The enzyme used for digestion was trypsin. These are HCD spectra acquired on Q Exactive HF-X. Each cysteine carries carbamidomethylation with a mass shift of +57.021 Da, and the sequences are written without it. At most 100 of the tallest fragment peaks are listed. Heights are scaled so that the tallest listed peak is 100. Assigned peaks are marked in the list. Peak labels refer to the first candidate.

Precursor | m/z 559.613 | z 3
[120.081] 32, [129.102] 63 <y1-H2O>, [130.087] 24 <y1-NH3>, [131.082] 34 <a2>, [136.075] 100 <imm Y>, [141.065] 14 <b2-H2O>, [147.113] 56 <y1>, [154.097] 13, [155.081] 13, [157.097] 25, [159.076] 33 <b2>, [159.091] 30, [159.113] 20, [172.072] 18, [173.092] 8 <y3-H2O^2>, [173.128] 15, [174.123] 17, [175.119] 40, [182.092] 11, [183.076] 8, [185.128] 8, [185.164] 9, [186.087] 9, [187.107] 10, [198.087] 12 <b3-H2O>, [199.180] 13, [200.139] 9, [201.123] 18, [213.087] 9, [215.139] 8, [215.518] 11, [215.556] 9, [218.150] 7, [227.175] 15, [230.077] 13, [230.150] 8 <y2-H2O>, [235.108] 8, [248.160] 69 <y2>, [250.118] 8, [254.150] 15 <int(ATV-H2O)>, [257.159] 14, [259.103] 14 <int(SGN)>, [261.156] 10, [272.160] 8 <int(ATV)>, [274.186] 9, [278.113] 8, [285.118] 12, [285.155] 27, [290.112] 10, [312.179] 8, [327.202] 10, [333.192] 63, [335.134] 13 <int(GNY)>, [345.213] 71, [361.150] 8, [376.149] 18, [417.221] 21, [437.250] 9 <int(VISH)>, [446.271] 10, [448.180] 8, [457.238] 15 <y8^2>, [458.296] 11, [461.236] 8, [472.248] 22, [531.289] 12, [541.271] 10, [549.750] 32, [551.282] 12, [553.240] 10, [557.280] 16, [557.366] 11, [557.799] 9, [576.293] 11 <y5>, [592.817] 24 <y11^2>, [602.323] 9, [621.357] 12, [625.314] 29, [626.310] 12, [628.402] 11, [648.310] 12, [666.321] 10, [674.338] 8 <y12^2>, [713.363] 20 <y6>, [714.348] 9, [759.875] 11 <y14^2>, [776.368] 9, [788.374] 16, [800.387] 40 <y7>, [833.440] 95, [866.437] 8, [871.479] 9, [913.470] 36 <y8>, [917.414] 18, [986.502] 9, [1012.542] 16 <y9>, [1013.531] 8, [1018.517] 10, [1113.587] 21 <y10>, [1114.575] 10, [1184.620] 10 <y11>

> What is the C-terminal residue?
Lysine [K].

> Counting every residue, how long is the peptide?
Residue count: 16.

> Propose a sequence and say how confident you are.
ASGNYATVISHNVDTK [very strong]

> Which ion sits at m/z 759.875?
What appears at m/z 759.875 is y14^2, namely the last 14 residues (GNYATVISHNVDTK), charge 2+.

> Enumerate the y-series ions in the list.
y1, y2, y5, y6, y7, y8, y9, y10, y11, y12 and y14.

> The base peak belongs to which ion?
m/z 136.075 is labelled imm Y, which refers to the immonium ion of tyrosine.